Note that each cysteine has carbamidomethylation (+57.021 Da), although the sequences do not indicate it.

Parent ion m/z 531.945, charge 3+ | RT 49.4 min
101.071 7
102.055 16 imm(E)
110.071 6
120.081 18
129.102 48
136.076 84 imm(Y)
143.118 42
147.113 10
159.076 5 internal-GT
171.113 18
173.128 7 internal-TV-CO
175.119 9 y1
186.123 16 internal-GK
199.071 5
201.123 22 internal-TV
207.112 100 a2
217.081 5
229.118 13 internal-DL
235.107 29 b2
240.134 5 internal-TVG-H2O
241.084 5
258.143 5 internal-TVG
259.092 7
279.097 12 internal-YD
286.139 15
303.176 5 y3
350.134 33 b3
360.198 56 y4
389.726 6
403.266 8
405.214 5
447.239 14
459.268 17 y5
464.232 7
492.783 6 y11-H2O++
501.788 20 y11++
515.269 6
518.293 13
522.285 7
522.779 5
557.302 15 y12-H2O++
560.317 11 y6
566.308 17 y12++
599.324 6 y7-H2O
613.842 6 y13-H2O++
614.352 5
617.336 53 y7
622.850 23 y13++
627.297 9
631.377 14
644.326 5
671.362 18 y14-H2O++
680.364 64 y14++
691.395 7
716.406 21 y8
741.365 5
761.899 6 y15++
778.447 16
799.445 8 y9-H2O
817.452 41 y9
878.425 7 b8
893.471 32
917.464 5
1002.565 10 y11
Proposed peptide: AYDLEGKTVGTVGAGR
ID confidence: 0.99
Could also be: none found
PTMs: none
Monoisotopic mass: 1592.8158 Da
Matched intensity: 69%
Neutral mass: 1592.813 Da
Order not fixed by the main ion series: G6-K7, A14-G15

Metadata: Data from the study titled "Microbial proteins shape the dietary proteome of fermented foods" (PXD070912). Sample conditions: material: tempeh; extract: SDS lysate, S-Trap tryptic peptides. The enzyme used for digestion was trypsin. Instrument = Orbitrap Exploris 480; fragmentation = HCD.